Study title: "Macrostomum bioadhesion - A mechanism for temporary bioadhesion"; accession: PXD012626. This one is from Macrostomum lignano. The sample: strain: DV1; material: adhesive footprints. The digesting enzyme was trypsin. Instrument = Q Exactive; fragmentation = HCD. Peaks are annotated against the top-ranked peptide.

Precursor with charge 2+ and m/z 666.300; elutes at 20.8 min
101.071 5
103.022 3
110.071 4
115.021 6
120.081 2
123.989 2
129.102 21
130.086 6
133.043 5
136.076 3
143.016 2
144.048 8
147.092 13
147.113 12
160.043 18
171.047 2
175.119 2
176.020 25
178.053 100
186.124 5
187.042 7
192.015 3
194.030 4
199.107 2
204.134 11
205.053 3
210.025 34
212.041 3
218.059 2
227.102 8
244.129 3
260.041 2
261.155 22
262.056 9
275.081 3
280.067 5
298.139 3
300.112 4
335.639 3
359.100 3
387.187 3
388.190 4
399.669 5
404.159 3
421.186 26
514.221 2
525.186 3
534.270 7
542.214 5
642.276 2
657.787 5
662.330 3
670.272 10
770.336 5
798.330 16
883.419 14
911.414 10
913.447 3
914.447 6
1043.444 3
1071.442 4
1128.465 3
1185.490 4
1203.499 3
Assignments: 147.113 -> y1 | 204.134 -> y2 | 261.155 -> y3 | 421.186 -> y4 | 534.270 -> y5 | 662.330 -> y6 | 300.112 -> b2 | 542.214 -> b5 | 670.272 -> b6 | 335.639 -> b6++ | 798.330 -> b7 | 399.669 -> b7++ | 911.414 -> b8 | 1071.442 -> b9 | 1128.465 -> b10 | 1185.490 -> b11 | 129.102 -> y1-H2O | 130.086 -> y1-NH3 | 186.124 -> y2-H2O | 244.129 -> y3-NH3 | 404.159 -> y4-NH3 | 387.187 -> y7-NH3++ | 525.186 -> b5-NH3 | 514.221 -> a5 | 642.276 -> a6 | 770.336 -> a7 | 883.419 -> a8 | 1043.444 -> a9 | 657.787 -> parent-NH3++ | 275.081 -> int(C[Carbamidomethyl]GG) | 101.071 -> immonium Q | 133.043 -> immonium C(cam)
First choice: C[Pyro-carbamidomethyl]RGNAQQIC[Carbamidomethyl]GGK (more likely than not, 70%)
Measured neutral mass: 1330.585 Da